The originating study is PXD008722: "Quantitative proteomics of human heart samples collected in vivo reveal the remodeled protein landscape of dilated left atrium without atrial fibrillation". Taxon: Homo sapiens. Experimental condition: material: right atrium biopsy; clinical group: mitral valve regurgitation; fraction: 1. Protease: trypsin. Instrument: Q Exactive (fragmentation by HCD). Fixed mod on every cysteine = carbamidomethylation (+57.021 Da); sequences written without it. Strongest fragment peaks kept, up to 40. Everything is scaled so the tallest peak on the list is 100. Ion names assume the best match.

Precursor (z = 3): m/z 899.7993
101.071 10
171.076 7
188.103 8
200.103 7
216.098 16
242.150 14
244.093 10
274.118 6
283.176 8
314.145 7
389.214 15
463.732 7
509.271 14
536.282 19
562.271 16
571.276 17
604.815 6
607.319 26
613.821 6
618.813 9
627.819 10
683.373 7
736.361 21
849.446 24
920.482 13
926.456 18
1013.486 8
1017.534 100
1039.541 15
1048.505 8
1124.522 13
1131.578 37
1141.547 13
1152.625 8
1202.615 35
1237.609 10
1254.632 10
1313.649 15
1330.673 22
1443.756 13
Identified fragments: a1 = 101.071, a2 = 188.103, internal QA = 200.103, b2 = 216.098, internal QI = 242.150, internal DQ = 244.093, internal PGK = 283.176, internal QAN = 314.145, y4 = 389.214, y10^2 = 509.271, y5 = 536.282, b11-H2O^2 = 562.271, b11^2 = 571.276, y6 = 607.319, b12-H2O^2 = 618.813, b12^2 = 627.819, y7 = 736.361, y8 = 849.446, y9 = 920.482, b10 = 1013.486, y10 = 1017.534, b11-NH3 = 1124.522, y11 = 1131.578, b11 = 1141.547, y12 = 1202.615, b12-NH3 = 1237.609, b12 = 1254.632, y13-NH3 = 1313.649, y13 = 1330.673, y14 = 1443.756
Rank 1: QSPGKGTLEDQIIQANPALEAFGNAK (99%)
Formula: C117H189N33O40
Calculated mass: 2696.3770 Da
Precursor error: -0.3 ppm
Cleavages seen: 14 of 25
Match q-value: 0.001
From protein: Myosin-7 (MYH7, P12883)
Residues: 209-234
Precursor neutral mass: 2696.376 Da
Residues whose order the peaks leave open: Q1-S2, P3-D10, G23-K26